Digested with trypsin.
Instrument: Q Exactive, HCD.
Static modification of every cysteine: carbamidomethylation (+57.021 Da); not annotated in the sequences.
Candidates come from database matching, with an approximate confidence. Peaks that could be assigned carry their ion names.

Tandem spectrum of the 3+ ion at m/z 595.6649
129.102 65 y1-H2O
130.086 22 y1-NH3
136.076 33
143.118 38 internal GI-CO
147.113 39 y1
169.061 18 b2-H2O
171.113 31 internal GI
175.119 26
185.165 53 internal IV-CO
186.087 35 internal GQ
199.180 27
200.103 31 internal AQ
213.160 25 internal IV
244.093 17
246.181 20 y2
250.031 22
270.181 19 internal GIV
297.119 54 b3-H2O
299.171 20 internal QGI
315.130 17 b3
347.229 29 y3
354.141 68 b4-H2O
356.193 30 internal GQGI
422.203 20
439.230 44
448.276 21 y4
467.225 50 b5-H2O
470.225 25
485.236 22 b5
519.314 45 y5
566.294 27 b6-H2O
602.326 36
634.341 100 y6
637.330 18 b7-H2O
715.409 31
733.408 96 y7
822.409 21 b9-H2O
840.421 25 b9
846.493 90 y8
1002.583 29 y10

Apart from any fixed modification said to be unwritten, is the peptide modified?
No, none.

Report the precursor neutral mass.
1783.973 Da, obtained as 3 × (m/z − 1.00728).

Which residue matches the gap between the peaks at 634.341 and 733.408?
The two peaks differ by 99.067; this matches valine (V), residue mass 99.068.

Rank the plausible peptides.
EGQGIVAQGVLVDATTVK (confidence 0.99)

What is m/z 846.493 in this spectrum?
m/z 846.493 is assigned as y8, that is, the last 8 residues (LVDATTVK), charge 1+.

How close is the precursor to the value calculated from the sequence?
The calculated m/z is 595.6633, so the error is +2.7 ppm.

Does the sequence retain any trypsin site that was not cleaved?
Count: 0.